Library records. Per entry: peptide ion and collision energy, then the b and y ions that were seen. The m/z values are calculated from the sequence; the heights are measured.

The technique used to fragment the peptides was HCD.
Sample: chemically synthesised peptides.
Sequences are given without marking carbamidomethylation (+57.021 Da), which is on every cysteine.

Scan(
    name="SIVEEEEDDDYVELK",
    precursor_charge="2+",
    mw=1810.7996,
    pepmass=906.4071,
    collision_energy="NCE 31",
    ms2=[(147.113, 25.8, "y1"), (201.123, 100.0, "b2"), (260.197, 19.4, "y2"), (300.192, 26.7, "b3"), (389.239, 17.2, "y3"), (429.234, 19.2, "b4"), (488.308, 12.7, "y4"), (558.277, 4.2, "b5"), (651.371, 10.4, "y5"), (687.320, 8.0, "b6"), (766.398, 13.7, "y6"), (806.349, 2.1, "y13++"), (881.425, 7.4, "y7"), (996.452, 8.9, "y8"), (1046.416, 2.0, "b9"), (1125.495, 6.3, "y9"), (1254.537, 14.5, "y10"), (1423.575, 1.3, "b12")]
)

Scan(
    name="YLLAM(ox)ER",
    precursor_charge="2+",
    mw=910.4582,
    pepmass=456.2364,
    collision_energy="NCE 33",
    ms2=[(175.119, 41.5, "y1"), (277.155, 32.8, "b2"), (304.162, 5.8, "y2"), (318.163, 3.9, "y5++"), (451.197, 9.5, "y3"), (522.234, 54.3, "y4"), (635.318, 100.0, "y5"), (748.402, 18.6, "y6")]
)

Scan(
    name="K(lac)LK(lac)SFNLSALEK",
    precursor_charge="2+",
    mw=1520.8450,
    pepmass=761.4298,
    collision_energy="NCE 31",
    ms2=[(147.113, 25.2, "y1"), (276.155, 22.2, "y2"), (314.207, 63.2, "b2"), (389.239, 22.3, "y3"), (431.737, 2.0, "b6++"), (460.277, 23.9, "y4"), (488.279, 2.7, "b7++"), (514.324, 81.7, "b3"), (531.795, 0.7, "b8++"), (547.309, 37.8, "y5"), (601.356, 8.3, "b4"), (604.830, 8.9, "y10++"), (660.393, 14.4, "y6"), (688.377, 1.7, "b11++"), (748.424, 1.3, "b5"), (774.436, 23.0, "y7"), (862.467, 6.7, "b6"), (921.504, 36.7, "y8"), (975.551, 2.7, "b7"), (1008.536, 91.5, "y9"), (1133.620, 2.4, "b9"), (1208.652, 100.0, "y10"), (1321.736, 17.5, "y11")]
)

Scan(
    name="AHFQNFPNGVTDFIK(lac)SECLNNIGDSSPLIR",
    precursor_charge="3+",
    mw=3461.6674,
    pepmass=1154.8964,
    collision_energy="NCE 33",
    ms2=[(175.119, 29.2, "y1"), (209.103, 14.1, "b2"), (288.203, 7.3, "y2"), (356.172, 9.5, "b3"), (484.230, 6.5, "b4"), (498.340, 30.4, "y4"), (507.233, 7.1, "b9++"), (556.767, 3.7, "b10++"), (585.372, 14.9, "y5"), (598.273, 12.8, "b5"), (672.404, 48.3, "y6"), (745.342, 44.7, "b6"), (787.431, 13.9, "y7"), (844.452, 100.0, "y8"), (956.437, 9.2, "b8"), (957.536, 23.2, "y9"), (1013.459, 9.2, "b9"), (1071.579, 22.3, "y10"), (1112.527, 19.1, "b10"), (1176.081, 4.1, "y20++"), (1185.622, 36.4, "y11"), (1298.706, 11.0, "y12"), (1328.602, 11.3, "b12"), (1475.670, 14.1, "b13"), (1588.754, 21.1, "b14"), (1875.902, 7.5, "b16")]
)

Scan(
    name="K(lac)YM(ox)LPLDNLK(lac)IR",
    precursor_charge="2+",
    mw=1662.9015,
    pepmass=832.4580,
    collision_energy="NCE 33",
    ms2=[(175.119, 34.6, "y1"), (288.203, 6.8, "y2"), (364.187, 26.1, "b2"), (488.319, 3.4, "y3"), (511.222, 33.7, "b3"), (520.809, 2.7, "y8++"), (577.351, 0.8, "y9++"), (601.403, 2.4, "y4"), (624.306, 3.0, "b4"), (715.446, 13.4, "y5"), (830.473, 6.0, "y6"), (943.557, 5.2, "y7"), (1040.610, 100.0, "y8"), (1153.694, 22.6, "y9"), (1300.729, 9.5, "y10"), (1463.793, 1.8, "y11")]
)

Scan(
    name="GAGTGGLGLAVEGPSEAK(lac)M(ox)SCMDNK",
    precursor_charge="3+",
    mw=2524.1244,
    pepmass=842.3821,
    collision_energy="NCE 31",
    ms2=[(129.066, 37.8, "b2"), (131.081, 15.4, "y2++"), (147.113, 100.0, "y1"), (186.087, 15.4, "b3"), (261.156, 78.2, "y2"), (287.135, 11.2, "b4"), (376.183, 60.6, "y3"), (507.223, 31.8, "y4"), (571.283, 55.7, "b8"), (684.367, 33.3, "b9"), (754.286, 2.0, "y6"), (755.405, 40.6, "b10"), (771.815, 46.9, "y13++"), (854.473, 66.7, "b11"), (983.516, 44.4, "b12"), (1040.537, 26.4, "b13"), (1137.590, 3.9, "b14"), (1353.664, 1.4, "b16"), (1424.702, 9.1, "b17"), (1542.623, 7.2, "y13")]
)

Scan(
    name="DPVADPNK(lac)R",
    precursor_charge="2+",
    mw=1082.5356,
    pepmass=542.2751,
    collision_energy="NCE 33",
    ms2=[(175.119, 6.4, "y1"), (213.087, 22.4, "b2"), (293.669, 3.3, "y4++"), (312.155, 18.0, "b3"), (351.182, 0.5, "y5++"), (375.235, 1.1, "y2"), (383.193, 7.7, "b4"), (455.219, 0.2, "b8++"), (484.762, 3.3, "y8++"), (489.278, 1.5, "y3"), (498.219, 3.1, "b5"), (586.331, 100.0, "y4"), (701.358, 19.6, "y5"), (772.395, 45.1, "y6"), (871.463, 14.9, "y7"), (968.516, 0.2, "y8")]
)

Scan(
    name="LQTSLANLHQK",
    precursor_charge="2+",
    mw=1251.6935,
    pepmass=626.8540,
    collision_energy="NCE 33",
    ms2=[(147.113, 25.5, "y1"), (242.150, 61.8, "b2"), (275.171, 60.6, "y2"), (343.198, 8.2, "b3"), (412.230, 34.9, "y3"), (506.283, 4.8, "y9++"), (525.314, 5.6, "y4"), (639.357, 17.5, "y5"), (710.394, 35.7, "y6"), (823.478, 15.0, "y7"), (910.510, 31.2, "y8"), (1011.558, 100.0, "y9")]
)

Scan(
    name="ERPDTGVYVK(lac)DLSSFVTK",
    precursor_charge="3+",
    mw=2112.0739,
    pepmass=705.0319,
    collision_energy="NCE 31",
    ms2=[(147.113, 84.1, "y1"), (248.160, 49.4, "y2"), (347.229, 19.7, "y3"), (378.188, 12.2, "b7++"), (459.719, 7.1, "b8++"), (494.297, 17.7, "y4"), (509.254, 1.5, "b9++"), (548.798, 10.3, "y9++"), (581.329, 30.7, "y5"), (598.332, 5.0, "y10++"), (656.300, 34.0, "b6"), (666.825, 4.6, "b11++"), (668.361, 27.0, "y6"), (723.367, 16.7, "b12++"), (729.398, 16.5, "y12++"), (755.368, 77.6, "b7"), (781.445, 40.4, "y7"), (810.399, 7.3, "b14++"), (865.946, 6.7, "y15++"), (896.472, 57.1, "y8"), (918.432, 100.0, "b8"), (933.468, 7.8, "b16++"), (1017.500, 58.6, "b9"), (1096.589, 55.9, "y9"), (1195.657, 11.5, "y10"), (1217.616, 18.9, "b10"), (1332.643, 19.3, "b11")]
)

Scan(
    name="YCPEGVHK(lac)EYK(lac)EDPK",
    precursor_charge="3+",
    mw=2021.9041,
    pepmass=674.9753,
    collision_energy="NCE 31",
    ms2=[(147.113, 10.5, "y1"), (244.166, 100.0, "y2"), (359.193, 2.7, "y3"), (488.235, 4.0, "y4"), (586.756, 2.1, "b9++"), (590.790, 0.9, "y8++"), (659.320, 5.5, "y9++"), (688.351, 3.7, "y5"), (708.854, 2.2, "y10++"), (737.365, 5.1, "y11++"), (801.886, 0.3, "y12++"), (850.412, 27.9, "y13++"), (851.415, 20.7, "y6"), (980.457, 1.2, "y7"), (1180.573, 2.0, "y8"), (1317.632, 2.1, "y9"), (1473.722, 0.7, "y11")]
)